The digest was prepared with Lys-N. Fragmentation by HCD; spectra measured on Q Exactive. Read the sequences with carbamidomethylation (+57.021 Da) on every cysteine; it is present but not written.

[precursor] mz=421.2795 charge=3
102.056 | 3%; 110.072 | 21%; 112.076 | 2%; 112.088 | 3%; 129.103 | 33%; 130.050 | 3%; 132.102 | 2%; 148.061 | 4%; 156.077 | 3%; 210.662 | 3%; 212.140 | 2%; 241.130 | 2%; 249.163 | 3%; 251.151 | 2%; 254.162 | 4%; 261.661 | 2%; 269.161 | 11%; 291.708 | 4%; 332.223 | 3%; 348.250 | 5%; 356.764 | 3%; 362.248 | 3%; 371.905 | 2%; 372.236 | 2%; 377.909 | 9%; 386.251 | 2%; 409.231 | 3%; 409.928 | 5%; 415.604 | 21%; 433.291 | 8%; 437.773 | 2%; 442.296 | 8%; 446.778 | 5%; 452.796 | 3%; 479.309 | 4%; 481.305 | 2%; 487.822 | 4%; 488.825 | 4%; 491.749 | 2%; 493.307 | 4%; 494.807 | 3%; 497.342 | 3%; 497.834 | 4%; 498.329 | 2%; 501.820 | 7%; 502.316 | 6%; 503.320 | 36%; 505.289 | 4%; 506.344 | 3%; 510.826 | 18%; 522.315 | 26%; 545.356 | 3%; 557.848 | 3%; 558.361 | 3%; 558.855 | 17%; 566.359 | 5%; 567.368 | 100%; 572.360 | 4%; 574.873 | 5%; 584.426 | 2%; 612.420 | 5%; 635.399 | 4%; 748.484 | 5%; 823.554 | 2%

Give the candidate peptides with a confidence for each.
KKTRIIPRHL 99%

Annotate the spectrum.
{"Imm-H": 110.07, "Imm-R-NH3": 112.09, "b2^2+": 129.10, "y1": 132.10, "b4-NH3^2+": 249.16, "y2-H2O": 251.15, "PR internal": 254.16, "y4^2+": 261.66, "y2": 269.16, "b6-NH3^2+": 362.25, "KTR internal": 386.25, "p-NH3^3+": 415.60, "y7^2+": 452.80, "b8-NH3^2+": 488.83, "y8-NH3^2+": 494.81, "b8^2+": 497.34, "y8^2+": 503.32, "y4-NH3": 505.29, "y4": 522.32, "y9-H2O^2+": 558.36, "y9-NH3^2+": 558.86, "y9^2+": 567.37, "y5": 635.40, "y6": 748.48}

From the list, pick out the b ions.
b2 and b8.

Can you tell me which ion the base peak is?
Assignment for m/z 567.368: y9^2+, i.e. the last 9 residues (KTRIIPRHL), charge 2+.

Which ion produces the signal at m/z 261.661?
That peak, m/z 261.661, is y4^2+: the last 4 residues (PRHL), charge 2+.